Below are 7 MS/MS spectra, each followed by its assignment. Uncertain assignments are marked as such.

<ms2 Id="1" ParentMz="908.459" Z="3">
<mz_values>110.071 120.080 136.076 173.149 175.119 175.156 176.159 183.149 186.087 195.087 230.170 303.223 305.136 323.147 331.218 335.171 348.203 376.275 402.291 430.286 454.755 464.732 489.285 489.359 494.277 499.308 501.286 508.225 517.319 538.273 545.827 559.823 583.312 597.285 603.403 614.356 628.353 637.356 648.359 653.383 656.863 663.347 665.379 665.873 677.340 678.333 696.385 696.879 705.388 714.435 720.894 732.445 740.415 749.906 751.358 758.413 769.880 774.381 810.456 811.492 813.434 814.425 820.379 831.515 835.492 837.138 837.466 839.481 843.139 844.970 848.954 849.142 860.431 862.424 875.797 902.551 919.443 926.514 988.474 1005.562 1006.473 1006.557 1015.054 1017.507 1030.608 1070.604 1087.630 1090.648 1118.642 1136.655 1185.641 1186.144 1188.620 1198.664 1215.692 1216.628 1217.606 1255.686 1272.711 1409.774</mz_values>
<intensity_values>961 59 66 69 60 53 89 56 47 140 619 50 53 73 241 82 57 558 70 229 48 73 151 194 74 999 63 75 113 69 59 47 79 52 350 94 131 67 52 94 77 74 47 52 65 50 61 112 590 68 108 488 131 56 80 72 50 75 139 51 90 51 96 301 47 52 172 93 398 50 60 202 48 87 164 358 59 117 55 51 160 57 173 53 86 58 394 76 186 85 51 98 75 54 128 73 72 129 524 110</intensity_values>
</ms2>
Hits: {"[TMT6plex]-TVS[Phospho]PGSVS[Phospho]PIHGQGQAVENLK[TMT6plex]": 0.99}
Matched intensity: 68% | Stretches of unproven order: P4-G5, S6-S8, P9-I10
Peak identities: 110.071 -> imm. H, 186.087 -> internal GQ, 195.087 -> internal HG, 230.170 -> cleaved tag, 303.223 -> a1, 323.147 -> internal HGQ, 331.218 -> b1, 348.203 -> internal PIH, 376.275 -> y1, 402.291 -> a2, 430.286 -> b2, 489.359 -> y2, 499.308 -> b3-H3PO4, 597.285 -> b3, 603.403 -> y3, 653.383 -> b5-H3PO4, 677.340 -> b11-H3PO4++, 696.385 -> y11-H2O++, 696.879 -> y11-NH3++, 705.388 -> y11++, 714.435 -> y4-H2O, 732.445 -> y4, 740.415 -> b6-H3PO4, 751.358 -> b5, 769.880 -> b13-H3PO4++, 810.456 -> y13++, 820.379 -> b6-H2O, 831.515 -> y5, 839.481 -> b7-H3PO4, 844.970 -> y14-H3PO4++, 862.424 -> b15-H3PO4++, 875.797 -> parent-H3PO4+++, 902.551 -> y6, 919.443 -> b7-H2O, 1006.473 -> b8-H3PO4, 1015.054 -> y18-H3PO4++, 1030.608 -> y7, 1070.604 -> y8-NH3, 1087.630 -> y8, 1198.664 -> y9-NH3, 1215.692 -> y9, 1216.628 -> b10-H3PO4, 1255.686 -> y10-NH3, 1272.711 -> y10, 1409.774 -> y11

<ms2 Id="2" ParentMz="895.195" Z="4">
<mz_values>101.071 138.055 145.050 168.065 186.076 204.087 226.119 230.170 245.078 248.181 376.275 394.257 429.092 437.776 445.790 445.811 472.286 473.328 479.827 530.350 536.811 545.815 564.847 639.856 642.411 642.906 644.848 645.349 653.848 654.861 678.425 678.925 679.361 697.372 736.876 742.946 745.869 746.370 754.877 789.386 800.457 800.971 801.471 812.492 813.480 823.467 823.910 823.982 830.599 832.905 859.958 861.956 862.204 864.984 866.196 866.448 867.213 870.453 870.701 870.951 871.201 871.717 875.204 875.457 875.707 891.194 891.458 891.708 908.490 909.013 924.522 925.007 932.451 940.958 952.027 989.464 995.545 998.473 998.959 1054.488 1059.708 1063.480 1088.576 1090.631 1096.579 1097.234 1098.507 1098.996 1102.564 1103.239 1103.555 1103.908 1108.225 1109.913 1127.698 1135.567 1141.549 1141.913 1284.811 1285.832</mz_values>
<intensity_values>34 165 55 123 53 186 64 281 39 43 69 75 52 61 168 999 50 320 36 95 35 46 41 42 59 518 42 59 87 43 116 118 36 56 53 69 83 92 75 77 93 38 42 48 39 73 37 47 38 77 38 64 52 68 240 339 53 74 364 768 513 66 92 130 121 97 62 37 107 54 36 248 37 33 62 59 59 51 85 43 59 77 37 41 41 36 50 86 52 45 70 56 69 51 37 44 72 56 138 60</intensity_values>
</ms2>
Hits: {"[TMT6plex]-K[TMT6plex]AESSESESDS[Phospho]SSEDEAPQTQK[TMT6plex]PK[TMT6plex]": 0.45, "[TMT6plex]-K[TMT6plex]AESS[Phospho]ESESDSSSEDEAPQTQK[TMT6plex]PK[TMT6plex]": 0.20, "[TMT6plex]-K[TMT6plex]AESSESES[Phospho]DSSSEDEAPQTQK[TMT6plex]PK[TMT6plex]": 0.10, "[TMT6plex]-K[TMT6plex]AESSES[Phospho]ESDSSSEDEAPQTQK[TMT6plex]PK[TMT6plex]": 0.10}
Positional isomers that this scan does not fully resolve.
Peak identities for the first candidate: 101.071 -> imm. Q, 230.170 -> cleaved tag, 376.275 -> y1, 394.257 -> b3++, 437.776 -> b4++, 472.286 -> b5-H2O++, 473.328 -> y2, 479.827 -> y4++, 530.350 -> y5++, 536.811 -> b6-H2O++, 545.815 -> b6++, 642.906 -> y7++, 644.848 -> b8-H2O++, 645.349 -> b8-H2O++ isotope, 653.848 -> b8++, 678.425 -> y8++, 678.925 -> y8++ isotope, 697.372 -> b9++, 742.946 -> y9++, 745.869 -> b10-H2O++, 746.370 -> b10-NH3++, 754.877 -> b10++, 789.386 -> b11-H3PO4++, 800.457 -> y10++, 830.599 -> y3, 832.905 -> b12-H3PO4++, 864.984 -> y11++, 870.701 -> parent-H3PO4++++, 870.951 -> parent-H3PO4++++ isotope, 871.201 -> parent-H3PO4++++ 2nd isotope, 908.490 -> y12++, 940.958 -> b14-H3PO4++, 952.027 -> y13++, 998.473 -> b15-H3PO4++, 1059.708 -> y5, 1090.631 -> b6, 1098.507 -> b17-H3PO4++, 1284.811 -> y7

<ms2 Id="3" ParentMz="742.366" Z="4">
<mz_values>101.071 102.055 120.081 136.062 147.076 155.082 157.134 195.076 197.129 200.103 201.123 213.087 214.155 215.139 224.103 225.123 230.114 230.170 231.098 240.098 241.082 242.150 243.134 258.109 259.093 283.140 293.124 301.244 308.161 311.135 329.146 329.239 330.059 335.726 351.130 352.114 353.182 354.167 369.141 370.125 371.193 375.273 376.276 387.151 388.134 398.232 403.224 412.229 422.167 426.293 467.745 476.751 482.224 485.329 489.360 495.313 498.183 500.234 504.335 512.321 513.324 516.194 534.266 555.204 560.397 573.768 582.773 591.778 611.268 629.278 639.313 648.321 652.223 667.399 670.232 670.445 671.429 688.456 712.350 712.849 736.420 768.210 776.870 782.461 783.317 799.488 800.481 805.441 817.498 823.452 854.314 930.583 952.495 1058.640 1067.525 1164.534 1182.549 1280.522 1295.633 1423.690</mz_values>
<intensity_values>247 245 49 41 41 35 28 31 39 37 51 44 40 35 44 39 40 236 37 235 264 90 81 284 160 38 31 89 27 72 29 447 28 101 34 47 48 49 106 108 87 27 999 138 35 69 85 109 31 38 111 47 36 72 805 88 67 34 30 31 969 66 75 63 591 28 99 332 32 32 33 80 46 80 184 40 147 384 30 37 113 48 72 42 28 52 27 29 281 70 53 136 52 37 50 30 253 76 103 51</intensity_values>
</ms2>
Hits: {"[TMT6plex]-VPSPGS[Phospho]SEDDLQEEEQLEQAIK[TMT6plex]": 0.70, "[TMT6plex]-VPSPGSS[Phospho]EDDLQEEEQLEQAIK[TMT6plex]": 0.30}
Positional isomers that this scan does not fully resolve.
Peak identities for the first candidate: 101.071 -> imm. Q, 102.055 -> imm. E, 155.082 -> internal PG, 200.103 -> internal QA, 214.155 -> internal LQ-CO, 215.139 -> internal LE-CO, 225.123 -> internal LE-H2O, 230.114 -> internal QE-CO, 230.170 -> cleaved tag, 231.098 -> internal EE-CO, 240.098 -> internal QE-H2O, 241.082 -> internal EE-H2O, 242.150 -> internal LQ, 243.134 -> internal LE, 258.109 -> internal QE, 259.093 -> internal EE, 301.244 -> a1, 311.135 -> internal EQA-H2O, 329.146 -> internal EQA, 329.239 -> b1, 353.182 -> internal LQE-H2O, 369.141 -> internal QEE-H2O, 370.125 -> internal EEE-H2O, 371.193 -> internal LQE, 376.276 -> y1, 387.151 -> internal QEE, 388.134 -> internal EEE, 426.293 -> b2, 485.329 -> a3, 489.360 -> y2, 495.313 -> b3-H2O, 500.234 -> internal LQEE, 513.324 -> b3, 516.194 -> internal QEEE, 560.397 -> y3, 667.399 -> b5, 670.445 -> y4-H2O, 671.429 -> y4-NH3, 688.456 -> y4, 736.420 -> b6-H3PO4, 799.488 -> y5-H2O, 817.498 -> y5, 823.452 -> b7-H3PO4, 930.583 -> y6, 952.495 -> b8-H3PO4, 1058.640 -> y7, 1067.525 -> b9-H3PO4, 1182.549 -> b10-H3PO4, 1280.522 -> b10, 1295.633 -> b11-H3PO4, 1423.690 -> b12-H3PO4

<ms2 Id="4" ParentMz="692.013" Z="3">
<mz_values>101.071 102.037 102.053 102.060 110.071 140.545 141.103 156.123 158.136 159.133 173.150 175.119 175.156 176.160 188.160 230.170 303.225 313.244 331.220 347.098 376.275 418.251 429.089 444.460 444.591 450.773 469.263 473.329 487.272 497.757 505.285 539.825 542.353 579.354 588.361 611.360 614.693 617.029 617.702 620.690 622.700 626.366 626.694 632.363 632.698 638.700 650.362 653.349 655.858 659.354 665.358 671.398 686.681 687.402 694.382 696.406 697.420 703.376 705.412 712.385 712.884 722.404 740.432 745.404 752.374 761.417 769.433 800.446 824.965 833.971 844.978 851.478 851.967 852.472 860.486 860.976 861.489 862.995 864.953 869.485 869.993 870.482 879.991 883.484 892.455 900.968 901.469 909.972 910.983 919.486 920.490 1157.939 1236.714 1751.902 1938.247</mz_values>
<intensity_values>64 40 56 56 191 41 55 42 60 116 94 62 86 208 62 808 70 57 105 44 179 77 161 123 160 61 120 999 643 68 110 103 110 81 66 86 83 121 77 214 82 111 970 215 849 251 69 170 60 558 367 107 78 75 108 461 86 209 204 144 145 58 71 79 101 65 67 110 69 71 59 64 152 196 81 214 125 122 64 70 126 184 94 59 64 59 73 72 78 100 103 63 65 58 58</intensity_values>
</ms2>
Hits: {"[TMT6plex]-TSS[Phospho]PHK[TMT6plex]EES[Phospho]PK[TMT6plex]": 0.95}
Matched intensity: 33% | Stretches of unproven order: P4-S9
Peak identities: 110.071 -> imm. H, 230.170 -> cleaved tag, 303.225 -> a1, 331.220 -> b1, 376.275 -> y1, 418.251 -> b2, 473.329 -> y2, 487.272 -> b3-H3PO4, 539.825 -> b6-H3PO4++, 542.353 -> y3-H3PO4, 579.354 -> y6-H3PO4++, 659.354 -> parent-H3PO4+++, 671.398 -> y4-H3PO4, 696.406 -> y8-H3PO4++, 745.404 -> y8++, 752.374 -> b9-H3PO4++, 800.446 -> y5-H3PO4

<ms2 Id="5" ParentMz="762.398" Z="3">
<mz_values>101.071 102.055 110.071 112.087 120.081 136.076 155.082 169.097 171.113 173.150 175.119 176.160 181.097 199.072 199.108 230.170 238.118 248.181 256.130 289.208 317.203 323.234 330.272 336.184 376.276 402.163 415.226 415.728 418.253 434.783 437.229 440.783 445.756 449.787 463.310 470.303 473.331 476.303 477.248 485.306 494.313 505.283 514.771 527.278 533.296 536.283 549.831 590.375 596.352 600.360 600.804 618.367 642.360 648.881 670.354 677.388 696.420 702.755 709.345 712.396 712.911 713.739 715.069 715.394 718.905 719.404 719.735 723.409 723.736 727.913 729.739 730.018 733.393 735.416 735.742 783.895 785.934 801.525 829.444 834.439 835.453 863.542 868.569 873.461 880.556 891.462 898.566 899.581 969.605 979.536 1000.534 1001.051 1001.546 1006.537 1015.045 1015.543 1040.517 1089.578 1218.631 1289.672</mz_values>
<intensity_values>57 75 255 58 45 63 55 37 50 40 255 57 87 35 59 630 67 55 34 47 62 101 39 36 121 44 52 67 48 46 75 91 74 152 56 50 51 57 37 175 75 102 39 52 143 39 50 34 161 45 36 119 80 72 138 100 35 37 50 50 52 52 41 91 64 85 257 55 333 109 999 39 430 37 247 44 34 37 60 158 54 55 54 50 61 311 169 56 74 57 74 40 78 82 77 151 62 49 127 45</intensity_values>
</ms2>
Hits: {"[TMT6plex]-STSIDTGPTEAPS[Phospho]SLK[TMT6plex]R": 0.50, "[TMT6plex]-STSIDTGPTEAPSS[Phospho]LK[TMT6plex]R": 0.50}
Positional isomers that this scan does not fully resolve.
Peak identities for the first candidate: 102.055 -> imm. E, 112.087 -> imm. R-NH3, 175.119 -> y1, 230.170 -> cleaved tag, 238.118 -> internal TGP-H2O, 256.130 -> internal TGP, 289.208 -> a1, 317.203 -> b1, 323.234 -> y3++, 418.253 -> b2, 449.787 -> y6-H3PO4++, 485.306 -> y7-H3PO4++, 505.283 -> b3, 549.831 -> y8-H3PO4++, 590.375 -> a4, 600.360 -> b4-H2O, 618.367 -> b4, 648.881 -> y10-H3PO4++, 677.388 -> y11-H3PO4++, 727.913 -> y12-H3PO4++, 729.739 -> parent-H3PO4+++, 733.393 -> b5, 834.439 -> b6, 891.462 -> b7, 898.566 -> y6-H3PO4, 969.605 -> y7-H3PO4

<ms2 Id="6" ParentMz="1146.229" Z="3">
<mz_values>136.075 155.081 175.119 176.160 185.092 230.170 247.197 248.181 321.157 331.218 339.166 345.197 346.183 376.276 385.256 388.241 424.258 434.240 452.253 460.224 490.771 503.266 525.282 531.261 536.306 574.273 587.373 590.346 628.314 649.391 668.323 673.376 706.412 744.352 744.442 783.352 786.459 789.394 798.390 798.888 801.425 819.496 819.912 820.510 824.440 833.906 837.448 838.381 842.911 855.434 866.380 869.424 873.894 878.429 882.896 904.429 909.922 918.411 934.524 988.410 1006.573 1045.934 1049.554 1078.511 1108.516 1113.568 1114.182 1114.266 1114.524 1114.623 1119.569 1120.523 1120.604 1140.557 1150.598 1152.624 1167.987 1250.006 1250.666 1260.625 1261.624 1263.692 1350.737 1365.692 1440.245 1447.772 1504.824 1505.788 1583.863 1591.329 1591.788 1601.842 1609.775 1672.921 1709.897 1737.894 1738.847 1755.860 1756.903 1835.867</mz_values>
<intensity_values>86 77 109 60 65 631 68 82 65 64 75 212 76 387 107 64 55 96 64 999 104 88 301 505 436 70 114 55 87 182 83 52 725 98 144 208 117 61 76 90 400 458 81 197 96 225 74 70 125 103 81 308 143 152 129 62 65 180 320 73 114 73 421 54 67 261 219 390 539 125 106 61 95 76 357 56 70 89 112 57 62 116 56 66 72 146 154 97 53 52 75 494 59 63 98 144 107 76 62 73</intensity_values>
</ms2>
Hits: {"[TMT6plex]-DDAPPVRS[Phospho]PTSC[Carbamidomethyl]TAAPGPSLTDDIGLC[Carbamidomethyl]K[TMT6plex]": 0.80, "[TMT6plex]-DDAPPVRSPTS[Phospho]C[Carbamidomethyl]TAAPGPSLTDDIGLC[Carbamidomethyl]K[TMT6plex]": 0.10}
Positional isomers that this scan does not fully resolve.
Peak identities for the first candidate: 155.081 -> internal PG, 185.092 -> internal PS, 230.170 -> cleaved tag, 339.166 -> internal PGPS, 345.197 -> b1, 376.276 -> y1, 452.253 -> internal PGPSL, 460.224 -> b2, 490.771 -> b7++, 503.266 -> a3, 525.282 -> y7++, 531.261 -> b3, 536.306 -> y2, 574.273 -> b8++, 628.314 -> b4, 649.391 -> y3, 706.412 -> y4, 798.390 -> b13-H3PO4++, 798.888 -> b13-H3PO4++ isotope, 801.425 -> y13++, 819.496 -> y5, 824.440 -> b6, 833.906 -> b14-H3PO4++, 869.424 -> b15-H3PO4++, 873.894 -> b14-H2O++, 882.896 -> b14++, 918.411 -> b15++, 934.524 -> y6, 1049.554 -> y7, 1113.568 -> parent-H3PO4+++, 1140.557 -> parent-NH3+++, 1150.598 -> y8, 1263.692 -> y9, 1440.245 -> y26-H3PO4++, 1447.772 -> y11, 1601.842 -> y13

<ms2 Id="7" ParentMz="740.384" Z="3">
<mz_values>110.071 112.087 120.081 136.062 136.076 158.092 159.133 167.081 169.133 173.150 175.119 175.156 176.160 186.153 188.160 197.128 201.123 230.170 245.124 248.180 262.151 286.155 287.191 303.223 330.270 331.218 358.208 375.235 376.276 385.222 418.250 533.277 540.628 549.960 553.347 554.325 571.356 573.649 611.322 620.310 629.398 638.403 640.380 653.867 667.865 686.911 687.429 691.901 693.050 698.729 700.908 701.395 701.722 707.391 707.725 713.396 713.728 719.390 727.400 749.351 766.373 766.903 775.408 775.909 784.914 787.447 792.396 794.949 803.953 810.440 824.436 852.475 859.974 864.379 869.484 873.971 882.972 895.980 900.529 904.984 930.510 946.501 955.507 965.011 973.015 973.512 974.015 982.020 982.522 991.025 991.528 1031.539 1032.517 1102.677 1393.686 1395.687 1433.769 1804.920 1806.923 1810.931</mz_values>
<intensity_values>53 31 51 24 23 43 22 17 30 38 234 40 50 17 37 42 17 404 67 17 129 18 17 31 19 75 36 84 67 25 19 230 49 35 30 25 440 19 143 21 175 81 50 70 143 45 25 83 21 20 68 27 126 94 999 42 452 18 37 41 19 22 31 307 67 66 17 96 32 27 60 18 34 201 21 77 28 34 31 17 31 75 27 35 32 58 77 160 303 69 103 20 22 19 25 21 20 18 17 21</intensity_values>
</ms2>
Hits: {"[TMT6plex]-TSDSEDK[TMT6plex]LFS[Phospho]PVISR": 0.99}
Matched intensity: 59% | Stretches of unproven order: F9-S10, P11-V12
Peak identities: 112.087 -> imm. R-NH3, 120.081 -> imm. F, 158.092 -> y1-NH3, 169.133 -> internal PV-CO, 175.119 -> y1, 197.128 -> internal PV, 201.123 -> internal IS, 230.170 -> cleaved tag, 245.124 -> y2-NH3, 262.151 -> y2, 303.223 -> a1, 331.218 -> b1, 358.208 -> y3-NH3, 375.235 -> y3, 418.250 -> b2, 533.277 -> b3, 553.347 -> y5-H2O, 554.325 -> y5-NH3, 571.356 -> y5, 611.322 -> b7++, 620.310 -> b4, 629.398 -> y9-H3PO4++, 640.380 -> y6-H3PO4, 667.865 -> b8++, 686.911 -> y10-H3PO4++, 707.725 -> parent-H3PO4+++, 749.351 -> b5, 775.909 -> b10-H3PO4++, 787.447 -> y7-H3PO4, 794.949 -> y12-H3PO4++, 824.436 -> b11-H3PO4++, 864.379 -> b6, 873.971 -> b12-H3PO4++, 895.980 -> y14-H3PO4++, 900.529 -> y8-H3PO4, 930.510 -> b13-H3PO4++

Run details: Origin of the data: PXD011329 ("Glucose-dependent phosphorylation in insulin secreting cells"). The sample is from Rattus norvegicus. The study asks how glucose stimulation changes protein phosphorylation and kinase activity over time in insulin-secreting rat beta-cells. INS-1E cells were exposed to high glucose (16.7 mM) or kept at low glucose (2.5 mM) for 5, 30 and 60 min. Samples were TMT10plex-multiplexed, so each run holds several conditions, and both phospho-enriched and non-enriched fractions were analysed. The proteins were cleaved with trypsin. Instrument = LTQ Orbitrap Elite.